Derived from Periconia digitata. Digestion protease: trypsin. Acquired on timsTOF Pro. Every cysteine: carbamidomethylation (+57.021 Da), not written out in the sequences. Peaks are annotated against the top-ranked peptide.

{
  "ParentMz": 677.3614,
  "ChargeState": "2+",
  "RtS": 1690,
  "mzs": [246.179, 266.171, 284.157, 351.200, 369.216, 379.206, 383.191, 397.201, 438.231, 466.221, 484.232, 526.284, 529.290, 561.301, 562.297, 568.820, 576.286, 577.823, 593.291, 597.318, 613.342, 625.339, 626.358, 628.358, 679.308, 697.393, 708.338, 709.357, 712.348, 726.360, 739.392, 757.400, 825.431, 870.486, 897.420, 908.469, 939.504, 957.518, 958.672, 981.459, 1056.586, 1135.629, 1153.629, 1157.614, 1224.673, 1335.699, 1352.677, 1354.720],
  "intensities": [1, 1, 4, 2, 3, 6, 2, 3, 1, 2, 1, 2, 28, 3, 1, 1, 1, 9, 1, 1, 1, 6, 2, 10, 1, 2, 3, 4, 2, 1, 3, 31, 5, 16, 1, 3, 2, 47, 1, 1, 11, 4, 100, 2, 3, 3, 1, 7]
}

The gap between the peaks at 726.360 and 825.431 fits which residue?
Here the gap is 99.071, a match for valine (V) with its residue mass of 99.068.

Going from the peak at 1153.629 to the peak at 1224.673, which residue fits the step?
The gap amounts to 71.044; the matching residue is alanine (A) at residue mass 71.037.

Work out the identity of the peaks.
y11 = 1153.629 | y9 = 957.518 | y7 = 757.400 | y5 = 529.290 | y8 = 870.486 | y10 = 1056.586 | y6 = 628.358 | y7++ = 379.206 | b8 = 825.431 | internal PVS = 284.157 | y11-H2O = 1135.629 | y12 = 1224.673 | b4 = 397.201 | y7-H2O = 739.392 | b7-H2O = 708.338 | internal PVSIE = 526.284 | b5-H2O = 466.221 | internal EVPG = 383.191 | y9-H2O = 939.504 | b5 = 484.232 | b7 = 726.360 | b6 = 597.318 | y2 = 246.179

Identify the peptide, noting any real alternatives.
{"EAPVSIEVPGEVK": "99%"}

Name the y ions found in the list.
y2, y5, y6, y7, y8, y9, y10, y11 and y12.